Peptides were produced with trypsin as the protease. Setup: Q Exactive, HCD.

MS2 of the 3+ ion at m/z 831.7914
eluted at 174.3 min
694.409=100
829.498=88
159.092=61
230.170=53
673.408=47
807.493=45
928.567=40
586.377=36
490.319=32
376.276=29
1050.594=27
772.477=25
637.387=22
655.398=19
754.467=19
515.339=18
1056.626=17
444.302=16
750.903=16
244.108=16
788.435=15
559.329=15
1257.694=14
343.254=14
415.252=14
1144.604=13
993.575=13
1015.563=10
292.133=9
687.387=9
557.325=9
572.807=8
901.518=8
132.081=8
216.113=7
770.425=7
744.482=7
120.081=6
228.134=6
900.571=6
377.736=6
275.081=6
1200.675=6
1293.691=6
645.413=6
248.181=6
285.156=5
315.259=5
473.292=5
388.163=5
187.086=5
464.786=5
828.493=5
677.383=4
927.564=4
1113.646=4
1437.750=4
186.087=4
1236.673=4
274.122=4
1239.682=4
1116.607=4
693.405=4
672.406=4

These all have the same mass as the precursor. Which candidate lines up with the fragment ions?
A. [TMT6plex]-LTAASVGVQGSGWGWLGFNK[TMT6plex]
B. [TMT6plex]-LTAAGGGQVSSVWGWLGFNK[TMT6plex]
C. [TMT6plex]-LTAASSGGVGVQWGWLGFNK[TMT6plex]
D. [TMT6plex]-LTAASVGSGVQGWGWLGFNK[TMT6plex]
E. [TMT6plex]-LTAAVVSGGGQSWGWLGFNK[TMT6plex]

A, namely [TMT6plex]-LTAASVGVQGSGWGWLGFNK[TMT6plex]. For the b and y ions, the match counts are 22 for A, 13 for B, 14 for C, 18 for D and 14 for E.

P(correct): 99%
Assigned peaks:
m/z 376.28: y1+
m/z 490.32: y2+
m/z 637.39: y3+
m/z 694.41: y4+
m/z 807.49: y5+
m/z 993.58: y6+
m/z 1050.59: y7+
m/z 1236.67: y8+
m/z 1293.69: y9+
m/z 1437.75: y11+
m/z 343.25: b1+
m/z 444.30: b2+
m/z 515.34: b3+
m/z 586.38: b4+
m/z 673.41: b5+
m/z 772.48: b6+
m/z 829.50: b7+
m/z 928.57: b8+
m/z 1056.63: b9+
m/z 1113.65: b10+
m/z 1200.68: b11+
m/z 1257.69: b12+
m/z 473.29: y2-NH3+
m/z 677.38: y4-NH3+
m/z 655.40: b5-H2O+
m/z 754.47: b6-H2O+
m/z 1239.68: b12-H2O+
m/z 315.26: a1+
m/z 645.41: a5+
m/z 744.48: a6+
m/z 900.57: a8+
m/z 186.09: QG internal
m/z 216.11: GW-CO internal
m/z 228.13: VQ internal
m/z 244.11: GW internal
m/z 285.16: GVQ internal
m/z 388.16: GSGW internal
m/z 120.08: imm. F
m/z 159.09: imm. W
m/z 230.17: whole tag